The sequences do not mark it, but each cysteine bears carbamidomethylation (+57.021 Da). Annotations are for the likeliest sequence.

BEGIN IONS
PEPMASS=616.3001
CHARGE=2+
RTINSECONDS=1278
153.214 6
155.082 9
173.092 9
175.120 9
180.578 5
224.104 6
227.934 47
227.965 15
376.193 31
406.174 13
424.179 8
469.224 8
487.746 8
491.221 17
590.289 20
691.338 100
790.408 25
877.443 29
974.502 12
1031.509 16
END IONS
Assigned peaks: 175.120: y1 +R; 376.193: y4 +SGG; 491.221: y5 +D; 590.289: y6 +V; 691.338: y7 +T; 790.408: y8 +V; 877.443: y9 +S; 974.502: y10 +P; 487.746: y10++; 1031.509: y11 +G; 424.179: b5-H2O; 173.092: a2; 155.082: int(GP)
Best match: EAGPSVTVDSGGR
Probability: 99%
Alternatives: none
PTMs: none
Precursor mass error: +1.3 ppm
Matched intensity: 75%
Cleavages seen: 9 of 12
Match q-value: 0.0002
Measured neutral mass: 1230.586 Da
Residues whose order the peaks leave open: E1-A2, S10-G12

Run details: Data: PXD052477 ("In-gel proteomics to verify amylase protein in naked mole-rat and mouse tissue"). Species listed for the study: Mus musculus and Heterocephalus glaber. Experimental condition: extract: in-gel tryptic digest. Protease for the digest: trypsin. Spectra were recorded on Orbitrap Exploris 480 using HCD fragmentation.